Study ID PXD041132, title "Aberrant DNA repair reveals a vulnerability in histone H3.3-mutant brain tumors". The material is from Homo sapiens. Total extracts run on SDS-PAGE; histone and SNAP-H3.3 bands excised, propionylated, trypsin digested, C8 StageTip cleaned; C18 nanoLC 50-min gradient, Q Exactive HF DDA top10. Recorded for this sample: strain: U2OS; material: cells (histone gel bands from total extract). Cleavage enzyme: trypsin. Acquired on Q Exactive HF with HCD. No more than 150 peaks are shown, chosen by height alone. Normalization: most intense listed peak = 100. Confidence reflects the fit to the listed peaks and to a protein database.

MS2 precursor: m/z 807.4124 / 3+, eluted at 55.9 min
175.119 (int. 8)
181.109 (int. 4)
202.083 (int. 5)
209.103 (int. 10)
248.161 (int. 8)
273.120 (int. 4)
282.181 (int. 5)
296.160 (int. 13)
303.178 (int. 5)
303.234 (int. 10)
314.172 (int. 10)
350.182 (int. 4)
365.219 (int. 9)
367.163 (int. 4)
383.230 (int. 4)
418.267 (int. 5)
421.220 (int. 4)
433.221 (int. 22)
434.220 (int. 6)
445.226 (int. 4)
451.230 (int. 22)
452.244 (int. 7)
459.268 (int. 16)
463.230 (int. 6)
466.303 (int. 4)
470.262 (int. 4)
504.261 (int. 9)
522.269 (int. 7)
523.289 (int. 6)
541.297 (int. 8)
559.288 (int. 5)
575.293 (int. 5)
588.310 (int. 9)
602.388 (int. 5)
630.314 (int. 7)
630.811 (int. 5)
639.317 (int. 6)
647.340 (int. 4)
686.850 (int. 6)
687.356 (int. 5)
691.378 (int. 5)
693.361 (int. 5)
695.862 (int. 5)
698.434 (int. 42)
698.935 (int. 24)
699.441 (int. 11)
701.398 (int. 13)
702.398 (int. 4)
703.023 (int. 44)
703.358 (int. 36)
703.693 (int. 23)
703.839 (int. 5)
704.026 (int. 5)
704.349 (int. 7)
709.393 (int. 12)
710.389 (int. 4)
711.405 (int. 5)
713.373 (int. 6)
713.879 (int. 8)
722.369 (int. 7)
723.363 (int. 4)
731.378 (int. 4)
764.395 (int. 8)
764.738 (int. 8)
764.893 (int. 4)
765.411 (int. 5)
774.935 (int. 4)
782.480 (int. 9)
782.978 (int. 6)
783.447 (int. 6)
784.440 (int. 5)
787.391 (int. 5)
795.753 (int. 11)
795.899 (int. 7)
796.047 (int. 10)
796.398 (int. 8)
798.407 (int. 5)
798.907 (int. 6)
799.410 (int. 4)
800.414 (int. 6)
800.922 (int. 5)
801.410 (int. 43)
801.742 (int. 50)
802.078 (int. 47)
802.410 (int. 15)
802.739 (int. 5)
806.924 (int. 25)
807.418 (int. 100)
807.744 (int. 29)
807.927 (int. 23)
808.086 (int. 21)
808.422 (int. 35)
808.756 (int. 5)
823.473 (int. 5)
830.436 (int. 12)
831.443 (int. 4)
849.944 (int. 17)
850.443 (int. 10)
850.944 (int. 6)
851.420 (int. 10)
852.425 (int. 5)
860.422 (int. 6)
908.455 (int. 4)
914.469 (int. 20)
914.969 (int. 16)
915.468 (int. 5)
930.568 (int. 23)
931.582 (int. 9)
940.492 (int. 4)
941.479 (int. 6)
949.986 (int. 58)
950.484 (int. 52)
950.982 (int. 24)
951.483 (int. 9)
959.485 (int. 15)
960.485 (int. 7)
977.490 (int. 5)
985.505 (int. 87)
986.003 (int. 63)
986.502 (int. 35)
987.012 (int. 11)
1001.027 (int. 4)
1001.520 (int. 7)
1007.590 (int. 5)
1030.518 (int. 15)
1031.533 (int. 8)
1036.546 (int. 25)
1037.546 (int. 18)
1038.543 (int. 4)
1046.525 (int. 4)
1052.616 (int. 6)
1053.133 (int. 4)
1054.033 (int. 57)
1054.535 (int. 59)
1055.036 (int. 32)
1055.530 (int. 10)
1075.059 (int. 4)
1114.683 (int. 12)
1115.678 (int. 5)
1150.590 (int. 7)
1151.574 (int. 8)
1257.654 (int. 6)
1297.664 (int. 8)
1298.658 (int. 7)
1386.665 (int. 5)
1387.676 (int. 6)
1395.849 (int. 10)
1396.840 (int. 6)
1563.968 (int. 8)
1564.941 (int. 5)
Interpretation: EK[Propionyl]HAAEVARDNLAEELEGVAGR
ID confidence: good
Next best: nothing close
Mods: propionylation on K2 | Chemical formula: C101H166N32O37 | Mass error: +2.6 ppm | Share of listed intensity explained: 63% | Bond coverage: 17 of 21 | Protein match: Nestin (NES, P48681) | Location: 73-94 | Taxon: Homo sapiens | Neutral mass: 2419.215 Da | Order taken from the database: A8-D10, G18-V19, A20-G21
Fragment assignments:
  175.119 y1 +R
  303.178 y3 +AG
  459.268 y5 +GV
  588.310 y6 +E
  701.398 y7 +L
  830.436 y8 +E
  959.485 y9 +E
  1030.518 y10 +A
  1257.654 y12 +NL
  800.414 y15²⁺ +ARD
  849.944 y16²⁺ +V
  914.469 y17²⁺ +E
  949.986 y18²⁺ +A
  985.505 y19²⁺ +A
  1054.033 y20²⁺ +H
  703.023 y20³⁺
  764.395 y21³⁺ +K[Propionyl]
  314.172 b2 +EK[Propionyl]
  451.230 b3 +H
  522.269 b4 +A
  639.317 b11²⁺
  695.862 b12²⁺ +L
  731.378 b13²⁺ +A
  795.899 b14²⁺ +E
  860.422 b15²⁺ +E
  941.479 y9-H2O
  296.160 b2-H2O
  433.221 b3-H2O
  504.261 b4-H2O
  575.293 b5-H2O
  630.314 b11-H2O²⁺
  722.369 b13-H2O²⁺
  787.391 b14-NH3²⁺
  851.420 b15-H2O²⁺
  908.455 b16-NH3²⁺
  801.410 parent-H2O³⁺
  807.418 parent³⁺
  181.109 int(HA-CO)
  209.103 int(HA)
  630.811 b11-H2O²⁺+i
  702.398 y7+i
  703.358 y20³⁺+i
  703.693 y20³⁺+2i
  704.026 y20³⁺+3i
  796.398 b14²⁺+i
  800.922 y15²⁺+i
  801.742 parent-H2O³⁺+i
  802.078 parent-H2O³⁺+2i
  802.410 parent-H2O³⁺+3i
  831.443 y8+i
  850.443 y16²⁺+i
  850.944 y16²⁺+2i
  914.969 y17²⁺+i
  915.468 y17²⁺+2i
  950.484 y18²⁺+i
  950.982 y18²⁺+2i
  951.483 y18²⁺+3i
  960.485 y9+i
  986.003 y19²⁺+i
  986.502 y19²⁺+2i
  987.012 y19²⁺+3i
  1054.535 y20²⁺+i
  1055.036 y20²⁺+2i
  1055.530 y20²⁺+3i